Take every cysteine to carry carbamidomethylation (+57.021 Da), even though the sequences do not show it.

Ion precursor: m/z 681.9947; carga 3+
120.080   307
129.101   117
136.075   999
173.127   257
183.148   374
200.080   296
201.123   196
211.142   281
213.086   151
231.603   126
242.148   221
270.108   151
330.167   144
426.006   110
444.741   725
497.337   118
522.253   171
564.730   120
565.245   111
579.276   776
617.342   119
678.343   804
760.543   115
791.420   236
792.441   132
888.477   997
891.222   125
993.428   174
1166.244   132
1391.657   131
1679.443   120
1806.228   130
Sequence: AAVFSM[+15.9949]TPDGYPLVGPYDK (confidence 0.90)
Share of listed intensity explained: 72%
Taxon: Caenorhabditis elegans
Neutral mass: 2042.962 Da
Order taken from the database: A1-V3, F4-G10, P16-K19
Peak annotations:
- immonium F, 120.080
- y1-H2O, 129.101
- immonium Y, 136.075
- internal-PL-CO, 183.148
- internal-PL, 211.142
- internal-PD, 213.086
- b3, 242.148
- internal-PDG, 270.108
- y8++, 444.741
- y4, 522.253
- y5, 579.276
- y6, 678.343
- y7, 791.420
- y8, 888.477
- b10, 993.428

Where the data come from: The sample under study is from Caenorhabditis elegans. Recorded for this sample: material: embryos; treatment: heat stress (26 °C); extract: GFP-Trap immunoprecipitation. The enzyme used for digestion was trypsin. Spectra were acquired by HCD fragmentation; the instrument was Orbitrap Exploris 480.